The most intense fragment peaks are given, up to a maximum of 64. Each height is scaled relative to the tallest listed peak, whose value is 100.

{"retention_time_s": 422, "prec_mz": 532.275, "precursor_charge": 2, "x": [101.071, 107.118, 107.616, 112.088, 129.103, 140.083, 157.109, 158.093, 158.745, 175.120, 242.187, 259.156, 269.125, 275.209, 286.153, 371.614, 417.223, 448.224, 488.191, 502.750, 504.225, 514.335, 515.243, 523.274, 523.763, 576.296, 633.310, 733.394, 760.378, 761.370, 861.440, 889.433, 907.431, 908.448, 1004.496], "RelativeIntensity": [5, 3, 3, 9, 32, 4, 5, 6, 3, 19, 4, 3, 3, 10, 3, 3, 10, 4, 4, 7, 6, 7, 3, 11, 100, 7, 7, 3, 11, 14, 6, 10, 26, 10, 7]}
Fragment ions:
175.120	y1
760.378	y7
907.431	y8
448.224	b4
576.296	b5
633.310	b6
761.370	b7
889.433	b8
157.109	y1-H2O
158.093	y1-NH3
286.153	y2-NH3
861.440	a8
523.274	prec-H2O++
523.763	prec-NH3++
101.071	Imm-Q
112.088	Imm-R-NH3
First choice: RFGSQGQQR
Match confidence: firm
Calculated mass: 1062.5319 Da; Bonds covered: 7 of 8; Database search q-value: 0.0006; Protein match: DNA replication and repair protein RecF (recF, A0A1M6D1F7); Position in protein: 278-286; Precursor neutral mass: 1062.535 Da; Stretches of unproven order: G3-S4

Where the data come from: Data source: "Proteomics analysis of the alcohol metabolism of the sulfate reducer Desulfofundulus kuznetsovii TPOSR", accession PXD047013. The biological material was derived from Desulfofundulus sp. TPOSR. Enzyme: trypsin. Fragmentation was carried out by HCD, with Orbitrap Exploris 480 as the instrument.